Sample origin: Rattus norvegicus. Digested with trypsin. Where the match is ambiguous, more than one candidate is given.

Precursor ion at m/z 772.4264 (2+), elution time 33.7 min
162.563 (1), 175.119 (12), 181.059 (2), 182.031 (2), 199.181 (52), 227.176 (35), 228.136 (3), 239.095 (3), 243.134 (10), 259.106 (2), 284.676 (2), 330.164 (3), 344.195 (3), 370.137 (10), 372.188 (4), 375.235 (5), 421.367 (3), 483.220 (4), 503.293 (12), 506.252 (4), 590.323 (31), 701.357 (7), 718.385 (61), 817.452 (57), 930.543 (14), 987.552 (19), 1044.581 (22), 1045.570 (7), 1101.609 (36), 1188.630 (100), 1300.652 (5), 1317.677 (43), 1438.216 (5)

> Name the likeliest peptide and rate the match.
LLESGGGLVQSGASLR, probability 99%

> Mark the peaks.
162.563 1 ?
175.119 12 y1
181.059 2 ?
182.031 2 ?
199.181 52 a2
227.176 35 b2
228.136 3 int(VQ)
239.095 3 ?
243.134 10 int(LE)
259.106 2 ?
284.676 2 ?
330.164 3 int(LES)
344.195 3 ?
370.137 10 ?
372.188 4 int(VQSG)
375.235 5 y3
421.367 3 ?
483.220 4 ?
503.293 12 y5
506.252 4 ?
590.323 31 y6
701.357 7 y7-NH3
718.385 61 y7
817.452 57 y8
930.543 14 y9
987.552 19 y10
1044.581 22 y11
1045.570 7 ?
1101.609 36 y12
1188.630 100 y13
1300.652 5 y14-NH3
1317.677 43 y14
1438.216 5 ?

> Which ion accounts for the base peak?
m/z 1188.630 corresponds to y13, i.e. the last 13 residues (SGGGLVQSGASLR), charge 1+.

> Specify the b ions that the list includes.
b2.